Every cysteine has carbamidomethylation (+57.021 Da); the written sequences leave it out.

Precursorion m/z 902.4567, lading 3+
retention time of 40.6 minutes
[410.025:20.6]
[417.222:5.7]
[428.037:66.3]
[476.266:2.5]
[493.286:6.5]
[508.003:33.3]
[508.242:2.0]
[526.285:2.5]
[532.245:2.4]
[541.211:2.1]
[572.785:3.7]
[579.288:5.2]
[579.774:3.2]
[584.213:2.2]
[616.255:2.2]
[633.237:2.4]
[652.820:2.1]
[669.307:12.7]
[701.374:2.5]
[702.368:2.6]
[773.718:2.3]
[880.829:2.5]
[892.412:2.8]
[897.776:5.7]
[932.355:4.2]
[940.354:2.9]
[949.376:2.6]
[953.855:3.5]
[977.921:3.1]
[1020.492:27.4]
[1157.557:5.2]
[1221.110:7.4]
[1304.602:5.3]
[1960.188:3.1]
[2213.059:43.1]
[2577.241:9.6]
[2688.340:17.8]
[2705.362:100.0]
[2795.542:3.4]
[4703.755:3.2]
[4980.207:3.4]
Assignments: 1020.492 [y11], 1157.557 [y12 +H], 579.288 [y12^2], 1304.602 [y13 +F], 652.820 [y13^2], 2213.059 [y21], 2577.241 [y24 +HNL], 493.286 [b4], 701.374 [b12^2], 476.266 [b4-17]
Likeliest peptide: KHNLPHNSLNFVFHGGSGSSAQEIK (toss-up, 60%)

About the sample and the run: The protease here was trypsin.